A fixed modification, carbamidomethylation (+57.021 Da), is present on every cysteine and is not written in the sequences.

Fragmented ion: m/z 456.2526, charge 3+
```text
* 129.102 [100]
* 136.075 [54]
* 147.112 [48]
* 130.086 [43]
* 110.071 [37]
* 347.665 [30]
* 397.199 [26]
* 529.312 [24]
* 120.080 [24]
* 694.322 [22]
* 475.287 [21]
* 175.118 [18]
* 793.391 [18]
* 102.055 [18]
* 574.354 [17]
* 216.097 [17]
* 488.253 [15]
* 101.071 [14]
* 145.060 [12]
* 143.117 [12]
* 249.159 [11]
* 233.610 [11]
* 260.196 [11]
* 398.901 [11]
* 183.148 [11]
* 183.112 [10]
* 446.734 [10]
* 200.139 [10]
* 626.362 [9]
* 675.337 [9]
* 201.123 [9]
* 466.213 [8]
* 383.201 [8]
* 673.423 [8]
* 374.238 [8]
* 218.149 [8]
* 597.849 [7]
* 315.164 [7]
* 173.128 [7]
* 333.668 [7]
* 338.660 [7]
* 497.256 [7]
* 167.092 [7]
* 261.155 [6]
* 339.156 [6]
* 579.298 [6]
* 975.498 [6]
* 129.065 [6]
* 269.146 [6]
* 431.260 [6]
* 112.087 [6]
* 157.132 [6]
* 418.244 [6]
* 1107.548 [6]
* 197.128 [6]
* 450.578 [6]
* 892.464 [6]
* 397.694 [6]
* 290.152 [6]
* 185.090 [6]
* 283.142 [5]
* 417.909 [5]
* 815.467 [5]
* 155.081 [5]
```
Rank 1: N[+0.9840]GHRVEVVTNLK (confident)
Modifications: deamidation on N1
Calculated monoisotopic mass: 1365.7365 Da
Precursor mass error: -0.4 ppm
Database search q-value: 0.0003
Source protein: Sigma 54 modulation/S30EA ribosomal protein C-terminal domain-containing protein (PHATRDRAFT_16962, B7GE66)
Organism: Phaeodactylum tricornutum
Observed mass: 1365.736 Da
Fragment ions:
```text
* 129.102 [100] (y(1)-H2O+)
* 136.075 [54] (n/a)
* 147.112 [48] (y(1)+)
* 130.086 [43] (y(1)-NH3+)
* 110.071 [37] (imm. H)
* 347.665 [30] (b(6)++)
* 397.199 [26] (b(7)++)
* 529.312 [24] (n/a)
* 120.080 [24] (n/a)
* 694.322 [22] (b(6)+)
* 475.287 [21] (y(4)+)
* 175.118 [18] (n/a)
* 793.391 [18] (b(7)+)
* 102.055 [18] (imm. E)
* 574.354 [17] (y(5)+)
* 216.097 [17] (internal TN)
* 488.253 [15] (b(9)-H2O++)
* 101.071 [14] (n/a)
* 145.060 [12] (a(2)+)
* 143.117 [12] (n/a)
* 249.159 [11] (n/a)
* 233.610 [11] (b(4)++)
* 260.196 [11] (y(2)+)
* 398.901 [11] (y(10)+++)
* 183.148 [11] (n/a)
* 183.112 [10] (internal VT-H2O)
* 446.734 [10] (b(8)++)
* 200.139 [10] (n/a)
* 626.362 [9] (y(11)++)
* 675.337 [9] (n/a)
* 201.123 [9] (internal VT)
* 466.213 [8] (b(4)+)
* 383.201 [8] (n/a)
* 673.423 [8] (y(6)+)
* 374.238 [8] (y(3)+)
* 218.149 [8] (n/a)
* 597.849 [7] (y(10)++)
* 315.164 [7] (internal VTN)
* 173.128 [7] (internal VT-CO)
* 333.668 [7] (n/a)
* 338.660 [7] (b(6)-H2O++)
* 497.256 [7] (b(9)++)
* 167.092 [7] (n/a)
* 261.155 [6] (n/a)
* 339.156 [6] (b(6)-NH3++)
* 579.298 [6] (n/a)
* 975.498 [6] (b(9)-H2O+)
* 129.065 [6] (n/a)
* 269.146 [6] (n/a)
* 431.260 [6] (n/a)
* 112.087 [6] (imm. R-NH3)
* 157.132 [6] (n/a)
* 418.244 [6] (y(11)+++ M+1)
* 1107.548 [6] (b(10)+)
* 197.128 [6] (n/a)
* 450.578 [6] (p-NH3+++)
* 892.464 [6] (b(8)+)
* 397.694 [6] (n/a)
* 290.152 [6] (n/a)
* 185.090 [6] (n/a)
* 283.142 [5] (b(5)++)
* 417.909 [5] (y(11)+++)
* 815.467 [5] (n/a)
* 155.081 [5] (n/a)
```

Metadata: The sample was obtained from Phaeodactylum tricornutum. Experimental condition: material: cells. Proteins were subjected to digestion with trypsin. The instrument was Q Exactive Plus.